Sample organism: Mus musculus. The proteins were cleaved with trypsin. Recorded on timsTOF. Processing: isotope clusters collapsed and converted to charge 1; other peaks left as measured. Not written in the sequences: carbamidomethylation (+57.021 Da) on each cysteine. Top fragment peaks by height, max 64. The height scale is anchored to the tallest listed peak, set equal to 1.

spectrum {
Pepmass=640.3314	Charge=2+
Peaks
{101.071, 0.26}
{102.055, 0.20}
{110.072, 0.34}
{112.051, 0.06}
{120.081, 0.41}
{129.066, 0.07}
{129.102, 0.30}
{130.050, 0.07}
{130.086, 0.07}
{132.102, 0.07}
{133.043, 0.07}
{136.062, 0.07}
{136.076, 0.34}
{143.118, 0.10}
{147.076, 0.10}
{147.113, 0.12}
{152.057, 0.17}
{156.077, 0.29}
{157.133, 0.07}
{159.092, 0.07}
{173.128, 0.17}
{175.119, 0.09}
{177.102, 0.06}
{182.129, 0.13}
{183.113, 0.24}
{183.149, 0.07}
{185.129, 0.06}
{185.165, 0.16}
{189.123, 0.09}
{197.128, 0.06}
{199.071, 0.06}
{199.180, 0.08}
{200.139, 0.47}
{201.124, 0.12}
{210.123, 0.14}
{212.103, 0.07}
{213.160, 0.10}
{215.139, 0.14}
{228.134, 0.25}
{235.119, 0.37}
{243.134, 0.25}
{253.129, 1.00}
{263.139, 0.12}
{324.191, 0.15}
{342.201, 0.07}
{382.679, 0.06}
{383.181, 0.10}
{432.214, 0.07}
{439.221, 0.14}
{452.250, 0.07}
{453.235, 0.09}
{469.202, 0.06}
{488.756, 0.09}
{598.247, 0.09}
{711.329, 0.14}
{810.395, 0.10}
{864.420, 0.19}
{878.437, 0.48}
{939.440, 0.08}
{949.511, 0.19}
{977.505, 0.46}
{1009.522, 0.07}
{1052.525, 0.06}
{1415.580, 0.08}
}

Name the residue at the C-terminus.
Histidine (H)

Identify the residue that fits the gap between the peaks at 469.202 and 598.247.
The spacing comes out at 129.045. That corresponds to glutamate (E), residue mass 129.043.

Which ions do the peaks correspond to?
156.077: y1
253.129: y2
469.202: y4
598.247: y5
711.329: y6
810.395: y7
939.440: y8
1052.525: y9
228.134: b2
235.119: y2-H2O
210.123: b2-H2O
324.191: b3-NH3
452.250: b4-H2O
453.235: b4-NH3
1009.522: b9-H2O
101.071: a1
200.139: a2
342.201: internal VIE
102.055: Imm-E
110.072: Imm-H

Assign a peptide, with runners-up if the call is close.
QVIEVLETDPH
Posterior probability: 99%
Not ruled out: -

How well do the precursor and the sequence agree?
m/z calculated: 640.3301. Resulting error: +2.1 ppm.

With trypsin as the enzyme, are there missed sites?
Zero.

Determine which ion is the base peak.
The peak at m/z 253.129 belongs to y2, i.e. the last 2 residues (PH), charge 1+.